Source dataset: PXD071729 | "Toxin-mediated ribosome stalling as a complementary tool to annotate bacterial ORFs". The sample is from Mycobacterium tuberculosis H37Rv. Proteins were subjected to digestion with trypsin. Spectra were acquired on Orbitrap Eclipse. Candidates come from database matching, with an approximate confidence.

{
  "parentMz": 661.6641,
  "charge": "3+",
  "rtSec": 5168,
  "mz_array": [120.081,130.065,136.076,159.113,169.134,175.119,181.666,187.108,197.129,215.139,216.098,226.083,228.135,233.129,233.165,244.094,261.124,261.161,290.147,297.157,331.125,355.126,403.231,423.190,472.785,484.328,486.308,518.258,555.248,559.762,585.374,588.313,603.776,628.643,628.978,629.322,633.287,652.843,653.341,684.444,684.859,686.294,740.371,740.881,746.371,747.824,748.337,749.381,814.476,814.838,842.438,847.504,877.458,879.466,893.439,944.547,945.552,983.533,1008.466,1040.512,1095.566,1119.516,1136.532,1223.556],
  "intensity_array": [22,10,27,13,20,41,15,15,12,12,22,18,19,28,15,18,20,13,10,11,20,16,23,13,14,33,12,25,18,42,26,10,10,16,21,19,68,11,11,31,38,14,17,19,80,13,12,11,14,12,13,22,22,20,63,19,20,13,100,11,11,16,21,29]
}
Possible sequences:
1. VPSDC(cam)VVNFDNIHTLPR (prob. 60%)
2. something unlisted (prob. 40%)
Precursor neutral mass: 1981.970 Da
Identified fragments:
* 175.12 = y1
* 120.08 = imm(F)
* 628.98 = y16+++ M+1
* 169.13 = a2
* 628.64 = y16+++
* 197.13 = b2
* 486.31 = y4
* 1095.57 = y9-NH3
Another precursor seems to contribute: VSQDFLDDLDR/2 at m/z 661.82, with b2 187.11, y2 290.15, y3 403.23, y4 518.26, y5 633.29, y6 746.37, y7 893.44, y8 1008.47, y10 1223.56